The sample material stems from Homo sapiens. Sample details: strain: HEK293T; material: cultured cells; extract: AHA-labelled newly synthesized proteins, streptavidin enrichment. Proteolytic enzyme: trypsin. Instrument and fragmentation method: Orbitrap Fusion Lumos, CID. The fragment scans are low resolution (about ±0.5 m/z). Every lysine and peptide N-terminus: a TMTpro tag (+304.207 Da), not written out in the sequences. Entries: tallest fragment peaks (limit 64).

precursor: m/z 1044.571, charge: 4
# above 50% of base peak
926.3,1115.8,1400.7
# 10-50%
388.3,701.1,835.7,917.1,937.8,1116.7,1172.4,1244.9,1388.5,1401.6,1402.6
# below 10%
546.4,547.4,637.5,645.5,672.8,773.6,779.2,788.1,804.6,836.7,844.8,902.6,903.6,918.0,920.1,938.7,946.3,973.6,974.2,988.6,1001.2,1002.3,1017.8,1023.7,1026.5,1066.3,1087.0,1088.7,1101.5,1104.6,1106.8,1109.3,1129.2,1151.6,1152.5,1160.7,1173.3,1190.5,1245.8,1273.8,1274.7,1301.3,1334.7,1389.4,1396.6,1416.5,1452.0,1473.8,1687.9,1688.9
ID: EIGTVIDQIAETLWEQVLKPLGDNLMEENIR
Posterior probability: 99%
Molecular formula: C173[13C]14H306N42[15N]4O58S
Explained intensity: 57%
Backbone bonds with an ion: 14 of 30
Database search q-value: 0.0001
Source protein: Atlastin-2 (ATL2, Q8NHH9)
Residues: 529-559
Order taken from the database: E1-V5, I6-Q8, P20-L21, G22-R31
Ions assigned:
1115.8	b17++
1400.7	y12
1401.6	y12 isotope
1388.5	b19++
917.1	y13++
1172.4	b18++
701.1	y12++
1244.9	y18++
937.8	b14++
973.6	y14++
1002.3	b15++
1190.5	y10
1687.9	b13
1273.8	b9
1066.3	b16++
1473.8	b11
1151.6	y17++
804.6	b5
1452.0	y22++
1106.8	b17-H2O++
1301.3	y19++
1160.7	b8
1416.5	y21++
1688.9	b13 isotope
1274.7	b9 isotope